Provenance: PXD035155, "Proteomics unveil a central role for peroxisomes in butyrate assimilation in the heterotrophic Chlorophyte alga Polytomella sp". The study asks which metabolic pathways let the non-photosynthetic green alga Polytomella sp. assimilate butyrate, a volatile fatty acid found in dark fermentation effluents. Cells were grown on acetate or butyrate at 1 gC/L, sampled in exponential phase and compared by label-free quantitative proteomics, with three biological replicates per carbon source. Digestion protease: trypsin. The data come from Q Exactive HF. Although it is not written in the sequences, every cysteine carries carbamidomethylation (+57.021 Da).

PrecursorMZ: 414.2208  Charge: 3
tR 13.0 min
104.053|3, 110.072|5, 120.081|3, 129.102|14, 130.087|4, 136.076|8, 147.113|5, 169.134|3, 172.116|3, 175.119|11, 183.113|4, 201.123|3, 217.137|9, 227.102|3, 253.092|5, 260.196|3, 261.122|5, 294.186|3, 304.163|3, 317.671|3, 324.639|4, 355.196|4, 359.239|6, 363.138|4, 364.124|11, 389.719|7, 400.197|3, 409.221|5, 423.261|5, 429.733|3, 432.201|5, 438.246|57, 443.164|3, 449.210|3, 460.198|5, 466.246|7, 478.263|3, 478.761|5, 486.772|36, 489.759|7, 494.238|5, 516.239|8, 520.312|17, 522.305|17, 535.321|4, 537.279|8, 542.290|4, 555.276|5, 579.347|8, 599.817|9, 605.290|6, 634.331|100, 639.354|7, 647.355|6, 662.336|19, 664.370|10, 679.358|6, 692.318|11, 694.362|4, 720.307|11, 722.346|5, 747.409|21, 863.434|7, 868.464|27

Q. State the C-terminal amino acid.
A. Arginine, written R.

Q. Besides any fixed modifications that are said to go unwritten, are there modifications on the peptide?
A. Nope.

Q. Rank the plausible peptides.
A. IQDHLPQYAR
Estimated confidence: near certain

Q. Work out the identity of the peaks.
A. 110.072: Imm-H, 136.076: Imm-Y, 175.119: y1, 304.163: b5++, 317.671: y5++, 409.221: y3, 494.238: b4, 537.279: y4, 555.276: y9-H2O++, 634.331: y5, 747.409: y6

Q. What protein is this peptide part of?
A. Translocon-associated protein subunit alpha (PPAR00522_LOCUS13544, A0A7S0V245, Polytomella parva), residues 80 to 89.

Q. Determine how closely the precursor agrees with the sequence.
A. With a calculated m/z of 414.2193, the error comes to +3.7 ppm.

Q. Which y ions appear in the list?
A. y1, y3, y4, y5 and y6.

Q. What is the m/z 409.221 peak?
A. Ion y3 is the peak at m/z 409.221: the last 3 residues (YAR), charge 1+.